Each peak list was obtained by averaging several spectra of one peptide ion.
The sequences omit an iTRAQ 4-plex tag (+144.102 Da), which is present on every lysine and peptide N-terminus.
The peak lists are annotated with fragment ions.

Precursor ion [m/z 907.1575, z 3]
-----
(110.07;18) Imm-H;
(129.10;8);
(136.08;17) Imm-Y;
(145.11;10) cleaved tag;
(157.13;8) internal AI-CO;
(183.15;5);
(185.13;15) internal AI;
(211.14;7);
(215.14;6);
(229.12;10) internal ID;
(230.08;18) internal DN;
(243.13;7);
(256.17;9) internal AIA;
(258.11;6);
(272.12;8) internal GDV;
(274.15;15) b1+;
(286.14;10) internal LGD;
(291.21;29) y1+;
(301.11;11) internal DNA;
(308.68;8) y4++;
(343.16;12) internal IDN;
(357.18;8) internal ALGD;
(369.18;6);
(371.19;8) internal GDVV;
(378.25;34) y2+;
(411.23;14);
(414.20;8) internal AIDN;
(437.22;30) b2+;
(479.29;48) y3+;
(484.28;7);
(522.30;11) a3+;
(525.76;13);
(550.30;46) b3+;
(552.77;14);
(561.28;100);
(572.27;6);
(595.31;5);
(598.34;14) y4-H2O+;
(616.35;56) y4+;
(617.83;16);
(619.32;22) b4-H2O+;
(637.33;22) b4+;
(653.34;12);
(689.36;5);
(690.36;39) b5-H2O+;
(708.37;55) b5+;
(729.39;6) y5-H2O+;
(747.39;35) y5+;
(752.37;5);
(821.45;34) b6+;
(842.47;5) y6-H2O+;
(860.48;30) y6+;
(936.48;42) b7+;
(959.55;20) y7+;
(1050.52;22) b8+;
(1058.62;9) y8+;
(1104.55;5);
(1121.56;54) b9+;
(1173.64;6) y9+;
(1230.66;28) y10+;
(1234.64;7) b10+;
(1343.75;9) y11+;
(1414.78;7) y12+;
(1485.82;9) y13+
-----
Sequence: EYISAIDNAIAALGDVVLMHTSK
ID confidence: 0.99
Calculated mass: 2718.4506 Da
Intensity explained: 79%
Cleavages seen: 22 of 22
Residues the ladder does not order: none

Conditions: The sample was taken from Plasmodium falciparum. Which fragmentation method? HCD.